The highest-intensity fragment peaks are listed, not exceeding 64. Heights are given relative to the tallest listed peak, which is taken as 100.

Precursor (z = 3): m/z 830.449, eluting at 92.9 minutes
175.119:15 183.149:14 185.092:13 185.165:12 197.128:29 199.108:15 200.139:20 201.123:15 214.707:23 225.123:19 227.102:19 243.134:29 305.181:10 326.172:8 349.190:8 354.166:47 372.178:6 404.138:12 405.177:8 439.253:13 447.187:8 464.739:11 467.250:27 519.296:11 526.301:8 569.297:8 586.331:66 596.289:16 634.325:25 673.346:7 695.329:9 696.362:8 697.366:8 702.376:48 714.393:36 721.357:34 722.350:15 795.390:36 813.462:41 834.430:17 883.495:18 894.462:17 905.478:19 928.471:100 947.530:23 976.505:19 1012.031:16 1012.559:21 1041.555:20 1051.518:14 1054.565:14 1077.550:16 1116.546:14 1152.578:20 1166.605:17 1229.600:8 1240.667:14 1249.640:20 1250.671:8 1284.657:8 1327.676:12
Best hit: (pyro)-QIELEQAVQNIAKLPEPSAAAASK 0.99
PTMs: cyclisation to pyroglutamate on the N-terminus
Theoretical neutral mass: 2488.3173 Da
Backbone bonds with an ion: 12 of 23
Protein: Msx2-interacting protein (Spen, Q62504)
Measured neutral mass: 2488.325 Da
Order not fixed by the main ion series: Q1-I2, Q9-I11, A12-K13, P15-E16, P17-A21, A22-K24
Assigned peaks:
185.09: internal-PS
197.13: a2
199.11: internal-PE-CO
200.14: internal-AK
225.12: b2
227.10: internal-PE
243.13: internal-IE
305.18: y3
326.17: a3
354.17: b3
372.18: internal-ELE
439.25: a4
464.74: y10^2
467.25: b4
596.29: b5
702.38: y8
795.39: b7
883.50: y18^2
894.46: b8
928.47: y10
947.53: y19^2
1012.03: y20^2
1041.56: y11
1240.67: y13
1249.64: b11

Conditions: The sample material stems from Mus musculus. The sample: material: nuclear extract; extract: GFP-trap immunoprecipitate. Cleaved with trypsin. The fragmentation method was HCD, and the measurements were made on Q Exactive HF-X.